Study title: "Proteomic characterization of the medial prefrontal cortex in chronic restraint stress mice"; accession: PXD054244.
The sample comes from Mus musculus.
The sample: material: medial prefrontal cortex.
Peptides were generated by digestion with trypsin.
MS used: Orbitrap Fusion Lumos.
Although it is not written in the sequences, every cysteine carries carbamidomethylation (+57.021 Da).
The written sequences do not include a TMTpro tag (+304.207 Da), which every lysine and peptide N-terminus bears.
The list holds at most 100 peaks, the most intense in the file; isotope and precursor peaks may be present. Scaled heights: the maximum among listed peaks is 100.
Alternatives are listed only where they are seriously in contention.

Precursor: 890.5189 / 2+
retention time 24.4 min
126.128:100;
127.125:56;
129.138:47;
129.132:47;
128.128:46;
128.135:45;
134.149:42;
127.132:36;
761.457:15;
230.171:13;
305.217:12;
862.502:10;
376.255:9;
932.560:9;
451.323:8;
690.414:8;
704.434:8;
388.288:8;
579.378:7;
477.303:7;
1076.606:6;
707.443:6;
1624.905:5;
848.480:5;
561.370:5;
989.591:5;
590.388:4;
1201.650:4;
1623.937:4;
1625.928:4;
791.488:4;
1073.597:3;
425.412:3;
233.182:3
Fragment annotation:
126.128: reporter ion
127.125: reporter ion
127.132: reporter ion
128.128: reporter ion
128.135: reporter ion
129.132: reporter ion
129.138: reporter ion
134.149: reporter ion
305.217: tag ion
376.255: b1
451.323: y1
477.303: b2
561.370: y2-H2O
579.378: y2
590.388: b3
690.414: y3-NH3
704.434: b4
707.443: y3
761.457: y4-NH3
848.480: b6
932.560: y6
989.591: y7
1073.597: b9
1076.606: y8
1201.650: b10
First choice: ATLNSGPGAQQK
Estimated confidence: 99%
Formula: C64[13C]14H132N18[15N]4O24
Precursor error: +5.4 ppm
Matched intensity: 91%
Bonds covered: 9 of 11
Observed mass: 1779.023 Da